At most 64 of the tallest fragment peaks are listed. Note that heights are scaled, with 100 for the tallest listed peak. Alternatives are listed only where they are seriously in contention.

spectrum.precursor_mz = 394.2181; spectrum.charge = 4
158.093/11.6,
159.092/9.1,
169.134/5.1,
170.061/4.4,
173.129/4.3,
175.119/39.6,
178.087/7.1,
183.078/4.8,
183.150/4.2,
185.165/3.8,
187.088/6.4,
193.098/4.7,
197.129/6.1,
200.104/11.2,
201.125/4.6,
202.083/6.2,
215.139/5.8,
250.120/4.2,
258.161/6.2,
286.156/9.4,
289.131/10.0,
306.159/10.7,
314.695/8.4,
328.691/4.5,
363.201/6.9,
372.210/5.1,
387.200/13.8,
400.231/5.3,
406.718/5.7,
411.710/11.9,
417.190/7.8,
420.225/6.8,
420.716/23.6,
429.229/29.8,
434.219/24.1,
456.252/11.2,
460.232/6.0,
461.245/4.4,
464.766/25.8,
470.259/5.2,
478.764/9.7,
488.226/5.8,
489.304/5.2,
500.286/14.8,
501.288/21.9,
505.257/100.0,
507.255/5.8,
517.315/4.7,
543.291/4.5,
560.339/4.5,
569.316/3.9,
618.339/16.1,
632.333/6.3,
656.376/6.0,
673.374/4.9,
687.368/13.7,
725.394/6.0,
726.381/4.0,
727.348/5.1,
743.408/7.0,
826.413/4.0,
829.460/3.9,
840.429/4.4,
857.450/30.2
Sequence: KREELSNVLAQMR (0.99)
Chemical formula: C65H116N22O21S | Error: +1.7 ppm | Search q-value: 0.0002 | Species: Bombyx mori | Measured neutral mass: 1572.843 Da
Explained peaks:
175.119,y1
306.159,y2
434.219,y3
505.257,y4
618.339,y5
543.291,b4
656.376,b5
328.691,b5^2
743.408,b6
372.210,b6^2
857.450,b7
429.229,b7^2
478.764,b8^2
158.093,y1-NH3
289.131,y2-NH3
417.190,y3-NH3
488.226,y4-NH3
725.394,b6-H2O
726.381,b6-NH3
363.201,b6-H2O^2
840.429,b7-NH3
420.225,b7-H2O^2
420.716,b7-NH3^2
829.460,a7
173.129,int. LS-CO
200.104,int. AQ
201.125,int. LS
202.083,int. SN

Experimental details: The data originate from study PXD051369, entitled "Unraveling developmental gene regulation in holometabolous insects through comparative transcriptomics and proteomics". The sample under study is from Bombyx mori. Conditions of this sample: material: whole animal; time: pupa, day 3 post-pupation; stage: pupa. The protein sample was treated with trypsin for digestion. Acquisition: HCD on Orbitrap Exploris 480.